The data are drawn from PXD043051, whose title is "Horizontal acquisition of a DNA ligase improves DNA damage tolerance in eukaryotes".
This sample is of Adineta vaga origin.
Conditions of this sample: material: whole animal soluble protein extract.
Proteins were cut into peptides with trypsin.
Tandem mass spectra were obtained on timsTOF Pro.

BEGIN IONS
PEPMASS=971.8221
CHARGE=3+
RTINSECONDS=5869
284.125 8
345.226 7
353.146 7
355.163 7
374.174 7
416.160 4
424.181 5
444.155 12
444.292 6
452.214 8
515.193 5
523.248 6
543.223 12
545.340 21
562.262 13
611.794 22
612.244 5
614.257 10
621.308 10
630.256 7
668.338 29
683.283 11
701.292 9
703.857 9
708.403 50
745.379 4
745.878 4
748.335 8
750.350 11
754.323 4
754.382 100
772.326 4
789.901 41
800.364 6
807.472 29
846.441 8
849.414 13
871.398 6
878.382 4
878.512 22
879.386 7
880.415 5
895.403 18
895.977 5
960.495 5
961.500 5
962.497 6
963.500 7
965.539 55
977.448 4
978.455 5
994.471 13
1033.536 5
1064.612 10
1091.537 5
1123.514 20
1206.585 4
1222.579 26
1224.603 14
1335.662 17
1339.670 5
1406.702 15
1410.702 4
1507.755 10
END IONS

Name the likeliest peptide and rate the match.
LMEPYNFVEVIAPADC(cam)VSAVYTVLGR
Confidence: almost certain

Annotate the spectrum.
PAD internal 284.125 | y3 345.226 | APAD internal 355.163 | b3 374.174 | PADC(cam) internal 444.155 | y4 444.292 | PADC(cam)V internal 543.223 | y5 545.340 | PADC(cam)VS internal 630.256 | y6 708.403 | y14-H2O(2+) 745.379 | y14-H2O(2+)+i 745.878 | b6 748.335 | PYNFVE internal 750.350 | y14(2+) 754.382 | y15(2+) 789.901 | y7 807.472 | y16(2+) 846.441 | b7-NH3 878.382 | y8 878.512 | b7 895.403 | y17(2+) 895.977 | y18(2+) 960.495 | y9 965.539 | b8-NH3 977.448 | b8 994.471 | y10 1064.612 | b9 1123.514 | b10 1222.579 | b11 1335.662 | y12 1339.670 | b12 1406.702 | y13 1410.702 | y14 1507.755

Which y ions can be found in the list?
y3, y4, y5, y6, y7, y8, y9, y10, y12, y13, y14, y15, y16, y17 and y18.

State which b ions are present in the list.
b3, b6, b7, b8, b9, b10, b11 and b12.

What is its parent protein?
116 kDa U5 small nuclear ribonucleoprotein component (EDS130_LOCUS27631, A0A814ZK52, Adineta ricciae), residues 855 to 880; the same sequence is also encoded elsewhere (other genes: 7).